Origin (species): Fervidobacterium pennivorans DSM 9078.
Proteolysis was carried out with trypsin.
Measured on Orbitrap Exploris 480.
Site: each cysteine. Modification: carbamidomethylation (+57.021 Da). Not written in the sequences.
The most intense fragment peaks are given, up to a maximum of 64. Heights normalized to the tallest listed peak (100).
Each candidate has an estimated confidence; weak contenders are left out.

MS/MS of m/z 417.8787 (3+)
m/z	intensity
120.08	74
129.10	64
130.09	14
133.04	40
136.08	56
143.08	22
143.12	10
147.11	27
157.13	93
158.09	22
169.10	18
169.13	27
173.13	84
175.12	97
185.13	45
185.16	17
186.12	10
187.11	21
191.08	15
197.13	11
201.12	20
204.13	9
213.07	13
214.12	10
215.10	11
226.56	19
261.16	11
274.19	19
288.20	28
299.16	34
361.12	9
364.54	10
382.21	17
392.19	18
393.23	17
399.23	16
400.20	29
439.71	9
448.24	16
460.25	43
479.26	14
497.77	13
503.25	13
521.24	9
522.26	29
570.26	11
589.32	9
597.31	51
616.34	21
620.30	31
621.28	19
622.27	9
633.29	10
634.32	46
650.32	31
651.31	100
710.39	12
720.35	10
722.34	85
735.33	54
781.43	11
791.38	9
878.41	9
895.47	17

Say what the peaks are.
- y(1), 175.12
- y(2), 274.19
- y(4), 460.25
- y(5), 597.31
- y(5)²⁺, 299.16
- y(6), 710.39
- y(7), 781.43
- y(8), 895.47
- y(8)²⁺, 448.24
- y(9)²⁺, 497.77
- y(10)³⁺, 364.54
- y(1)-NH3, 158.09
- a(1), 133.04
- int(PVNA), 382.21

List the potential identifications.
CPVNAIHGEVR [secure]